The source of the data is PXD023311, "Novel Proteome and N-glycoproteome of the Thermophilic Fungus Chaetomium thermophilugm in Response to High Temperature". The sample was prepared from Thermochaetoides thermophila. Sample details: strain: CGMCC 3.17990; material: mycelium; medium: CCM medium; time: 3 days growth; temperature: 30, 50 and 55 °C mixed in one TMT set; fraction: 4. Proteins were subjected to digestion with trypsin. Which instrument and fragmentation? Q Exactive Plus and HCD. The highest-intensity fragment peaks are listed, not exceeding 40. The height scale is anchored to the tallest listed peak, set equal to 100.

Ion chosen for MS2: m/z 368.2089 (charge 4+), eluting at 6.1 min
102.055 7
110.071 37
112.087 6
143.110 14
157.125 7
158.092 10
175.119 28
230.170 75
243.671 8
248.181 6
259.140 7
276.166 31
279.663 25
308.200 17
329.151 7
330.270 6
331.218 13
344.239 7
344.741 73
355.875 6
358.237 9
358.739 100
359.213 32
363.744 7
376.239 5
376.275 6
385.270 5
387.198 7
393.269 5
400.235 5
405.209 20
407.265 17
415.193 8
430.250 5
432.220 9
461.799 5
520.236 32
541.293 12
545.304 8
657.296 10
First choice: [+229.1629]-EK[+229.1629]PHDETR (near certain)
Modifications: a TMT 6/10/11-plex tag on the N-terminus and a TMT 6/10/11-plex tag on K2
Monoisotopic mass: 1468.8040 Da
Precursor mass error: +1.7 ppm
Intensity explained: 64%
Cleavages seen: 7 of 7
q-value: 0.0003
Protein match: Putative poly(A) binding protein (CTHT_0046100, G0S9J4)
Measured neutral mass: 1468.806 Da
Order taken from the database: none
Annotated peaks: immonium E 102.055, immonium H 110.071, immonium R-NH3 112.087, y1-NH3 158.092, y1 175.119, cleaved tag 230.170, y2-NH3 259.140, y2 276.166, y5++ 329.151, a1 331.218, b5+++ 355.875, b2++ 358.739, b1 359.213, y3-H2O 387.198, y3 405.209, b3++ 407.265, y4 520.236, y5 657.296